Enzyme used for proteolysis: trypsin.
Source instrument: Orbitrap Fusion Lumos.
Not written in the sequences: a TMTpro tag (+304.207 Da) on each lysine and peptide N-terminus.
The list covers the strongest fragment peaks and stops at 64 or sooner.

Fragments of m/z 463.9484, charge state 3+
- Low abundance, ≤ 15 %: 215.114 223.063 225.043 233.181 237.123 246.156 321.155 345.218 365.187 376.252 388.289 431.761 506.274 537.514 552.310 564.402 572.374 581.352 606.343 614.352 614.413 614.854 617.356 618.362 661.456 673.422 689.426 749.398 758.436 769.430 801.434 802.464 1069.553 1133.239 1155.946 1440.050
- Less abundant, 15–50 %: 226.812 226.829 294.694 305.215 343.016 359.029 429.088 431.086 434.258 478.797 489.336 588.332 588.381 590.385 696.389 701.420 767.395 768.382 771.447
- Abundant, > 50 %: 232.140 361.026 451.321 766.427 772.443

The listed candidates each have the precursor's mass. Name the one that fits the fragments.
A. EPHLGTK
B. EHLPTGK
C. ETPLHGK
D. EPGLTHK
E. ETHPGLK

D, peptide EPGLTHK. Matches (b and y ions) = 3 for A, 3 for B, 3 for C, 10 for D and 5 for E.

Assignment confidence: high, 95%
Peak assignments:
m/z 294.694: y2++
m/z 305.215: cleaved tag
m/z 345.218: y3++
m/z 434.258: b1
m/z 451.321: y1
m/z 478.797: y6++
m/z 506.274: internal-PGLTH
m/z 588.332: b3
m/z 588.381: y2
m/z 673.422: a4
m/z 689.426: y3
m/z 701.420: b4
m/z 802.464: b5